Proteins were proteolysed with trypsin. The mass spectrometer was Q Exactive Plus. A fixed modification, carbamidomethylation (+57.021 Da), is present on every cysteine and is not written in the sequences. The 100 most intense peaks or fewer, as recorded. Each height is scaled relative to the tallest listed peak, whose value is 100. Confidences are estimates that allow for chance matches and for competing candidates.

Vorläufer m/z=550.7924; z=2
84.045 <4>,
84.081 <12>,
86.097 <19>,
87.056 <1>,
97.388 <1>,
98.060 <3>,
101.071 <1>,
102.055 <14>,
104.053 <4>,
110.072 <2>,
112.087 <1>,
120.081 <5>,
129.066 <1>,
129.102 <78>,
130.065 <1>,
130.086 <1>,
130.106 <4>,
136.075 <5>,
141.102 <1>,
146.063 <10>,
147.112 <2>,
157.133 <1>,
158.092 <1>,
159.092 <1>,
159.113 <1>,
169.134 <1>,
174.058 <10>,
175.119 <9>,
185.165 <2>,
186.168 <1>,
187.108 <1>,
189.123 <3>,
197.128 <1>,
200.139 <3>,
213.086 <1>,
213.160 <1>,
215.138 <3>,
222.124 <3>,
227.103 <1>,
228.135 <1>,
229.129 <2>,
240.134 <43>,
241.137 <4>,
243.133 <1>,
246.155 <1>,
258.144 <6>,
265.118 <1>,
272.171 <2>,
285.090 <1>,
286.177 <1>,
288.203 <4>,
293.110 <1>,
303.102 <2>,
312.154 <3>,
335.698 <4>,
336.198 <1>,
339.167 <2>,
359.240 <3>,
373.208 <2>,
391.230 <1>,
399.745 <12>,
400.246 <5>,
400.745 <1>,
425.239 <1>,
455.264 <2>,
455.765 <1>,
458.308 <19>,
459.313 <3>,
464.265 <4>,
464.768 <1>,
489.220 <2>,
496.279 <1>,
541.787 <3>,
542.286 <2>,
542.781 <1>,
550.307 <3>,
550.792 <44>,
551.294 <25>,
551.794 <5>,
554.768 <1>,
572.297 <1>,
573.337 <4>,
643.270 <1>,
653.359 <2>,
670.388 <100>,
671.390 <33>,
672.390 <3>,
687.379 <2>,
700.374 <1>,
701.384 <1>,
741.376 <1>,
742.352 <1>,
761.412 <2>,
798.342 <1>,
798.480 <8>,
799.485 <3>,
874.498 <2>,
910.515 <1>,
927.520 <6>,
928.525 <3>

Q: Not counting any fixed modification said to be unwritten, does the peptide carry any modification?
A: Yes, the peptide bears acetylation on the N-terminus.

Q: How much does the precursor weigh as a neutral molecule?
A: The expression (m/z − 1.00728) × 2 evaluates to 1099.570 Da.

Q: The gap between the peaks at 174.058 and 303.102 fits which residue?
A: The interval measures 129.044 and matches glutamate (E), residue mass 129.043.

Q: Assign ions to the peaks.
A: 175.119 (y1); 246.155 (y2); 359.240 (y3); 458.308 (y4); 573.337 (y5); 670.388 (y6); 335.698 (y6^2+); 798.480 (y7); 399.745 (y7^2+); 927.520 (y8); 464.265 (y8^2+); 174.058 (b1); 303.102 (b2); 643.270 (b5); 158.092 (y1-NH3); 229.129 (y2-NH3); 653.359 (y6-NH3); 391.230 (y7-NH3^2+); 455.264 (y8-H2O^2+); 285.090 (b2-H2O); 146.063 (a1); 541.787 (precursor-H2O^2+); 550.792 (precursor^2+); 185.165 (int. VL-CO); 213.086 (int. PD); 213.160 (int. VL); 240.134 (int. EK-H2O); 258.144 (int. EK); 312.154 (int. PDV); 425.239 (int. PDVL); 496.279 (int. PDVLA); 84.045 (Imm-E-H2O); 84.081 (Imm-K-NH3); 86.097 (Imm-L/I); 102.055 (Imm-E); 104.053 (Imm-M); 112.087 (Imm-R-NH3); 186.168 (int. VL-CO M+1); 241.137 (int. EK-H2O M+1); 336.198 (y6^2+ M+1); 400.246 (y7^2+ M+1); 400.745 (y7^2+ M+2); 455.765 (y8-H2O^2+ M+1); 459.313 (y4 M+1); 464.768 (y8^2+ M+1); 542.286 (precursor-H2O^2+ M+1); 551.294 (precursor^2+ M+1); 551.794 (precursor^2+ M+2); 671.390 (y6 M+1); 672.390 (y6 M+2); 799.485 (y7 M+1); 928.525 (y8 M+1)

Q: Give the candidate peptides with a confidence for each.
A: [Acetyl]-MEKPDVLAR, 99%

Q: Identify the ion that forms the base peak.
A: It is y6 at m/z 670.388: the last 6 residues (PDVLAR), charge 1+.